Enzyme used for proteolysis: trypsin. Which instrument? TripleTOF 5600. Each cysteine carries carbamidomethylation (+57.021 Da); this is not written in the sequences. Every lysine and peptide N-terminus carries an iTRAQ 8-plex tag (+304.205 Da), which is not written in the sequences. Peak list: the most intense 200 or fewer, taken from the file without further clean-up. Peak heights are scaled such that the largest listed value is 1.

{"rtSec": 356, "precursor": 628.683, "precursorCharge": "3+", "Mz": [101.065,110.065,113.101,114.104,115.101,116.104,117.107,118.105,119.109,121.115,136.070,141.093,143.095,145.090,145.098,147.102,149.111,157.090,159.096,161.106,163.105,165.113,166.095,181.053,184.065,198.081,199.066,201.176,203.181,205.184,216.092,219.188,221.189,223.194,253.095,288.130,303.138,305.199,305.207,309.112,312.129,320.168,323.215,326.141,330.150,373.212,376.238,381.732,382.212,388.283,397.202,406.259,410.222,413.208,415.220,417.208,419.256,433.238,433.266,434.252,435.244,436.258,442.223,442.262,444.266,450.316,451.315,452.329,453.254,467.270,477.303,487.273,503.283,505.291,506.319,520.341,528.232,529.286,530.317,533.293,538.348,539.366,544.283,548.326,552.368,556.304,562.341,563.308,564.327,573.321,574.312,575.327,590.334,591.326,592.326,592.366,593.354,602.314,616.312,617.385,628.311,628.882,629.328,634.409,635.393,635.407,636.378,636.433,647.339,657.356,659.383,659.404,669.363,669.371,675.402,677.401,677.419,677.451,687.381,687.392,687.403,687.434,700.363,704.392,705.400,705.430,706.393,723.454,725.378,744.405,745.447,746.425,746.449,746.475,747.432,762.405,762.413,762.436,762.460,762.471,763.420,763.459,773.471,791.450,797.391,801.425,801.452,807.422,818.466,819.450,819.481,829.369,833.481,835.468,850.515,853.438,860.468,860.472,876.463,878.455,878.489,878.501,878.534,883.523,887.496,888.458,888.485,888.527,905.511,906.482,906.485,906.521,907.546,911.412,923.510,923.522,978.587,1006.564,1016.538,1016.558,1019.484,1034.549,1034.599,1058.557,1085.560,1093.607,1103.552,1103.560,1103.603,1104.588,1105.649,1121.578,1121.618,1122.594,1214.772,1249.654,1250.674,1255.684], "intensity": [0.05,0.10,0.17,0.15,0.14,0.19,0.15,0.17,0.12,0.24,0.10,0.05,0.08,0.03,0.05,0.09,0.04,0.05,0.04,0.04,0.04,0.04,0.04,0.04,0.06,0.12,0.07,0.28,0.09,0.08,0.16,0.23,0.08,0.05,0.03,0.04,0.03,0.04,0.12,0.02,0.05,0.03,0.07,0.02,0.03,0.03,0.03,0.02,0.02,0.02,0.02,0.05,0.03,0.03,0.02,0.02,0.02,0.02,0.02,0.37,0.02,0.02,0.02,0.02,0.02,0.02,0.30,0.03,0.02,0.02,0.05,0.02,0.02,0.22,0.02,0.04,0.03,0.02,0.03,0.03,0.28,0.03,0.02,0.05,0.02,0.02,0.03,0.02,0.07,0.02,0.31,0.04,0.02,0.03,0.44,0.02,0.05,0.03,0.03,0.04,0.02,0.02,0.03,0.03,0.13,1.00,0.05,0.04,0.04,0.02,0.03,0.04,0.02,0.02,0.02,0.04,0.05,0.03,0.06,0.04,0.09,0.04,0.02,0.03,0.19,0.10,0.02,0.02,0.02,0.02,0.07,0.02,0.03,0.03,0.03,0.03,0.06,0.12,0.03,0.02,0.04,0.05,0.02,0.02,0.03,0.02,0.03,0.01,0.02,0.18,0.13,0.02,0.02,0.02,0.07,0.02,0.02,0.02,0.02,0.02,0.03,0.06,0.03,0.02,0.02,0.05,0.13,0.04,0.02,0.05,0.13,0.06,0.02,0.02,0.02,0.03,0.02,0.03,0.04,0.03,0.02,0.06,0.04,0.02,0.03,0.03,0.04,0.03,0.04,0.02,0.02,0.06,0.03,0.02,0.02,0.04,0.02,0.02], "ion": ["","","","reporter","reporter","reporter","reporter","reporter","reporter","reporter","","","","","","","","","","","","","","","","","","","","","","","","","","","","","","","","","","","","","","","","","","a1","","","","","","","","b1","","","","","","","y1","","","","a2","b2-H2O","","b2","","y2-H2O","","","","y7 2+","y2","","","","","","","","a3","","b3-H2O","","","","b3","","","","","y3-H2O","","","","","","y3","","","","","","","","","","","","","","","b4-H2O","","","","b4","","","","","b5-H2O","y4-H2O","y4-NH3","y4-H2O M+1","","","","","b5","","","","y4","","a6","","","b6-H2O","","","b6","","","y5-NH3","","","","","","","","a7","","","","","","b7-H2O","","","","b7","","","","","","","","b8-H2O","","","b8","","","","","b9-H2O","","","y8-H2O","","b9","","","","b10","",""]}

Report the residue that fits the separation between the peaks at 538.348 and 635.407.
Observed difference: 97.059. Matching residue: proline (P). Residue mass: 97.053.

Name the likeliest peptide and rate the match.
EASLGGSQSQPSK
Certainty: near certain

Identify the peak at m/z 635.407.
The annotation at m/z 635.407 is y3, which stands for the last 3 residues (PSK), charge 1+.

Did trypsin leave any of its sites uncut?
No missed sites.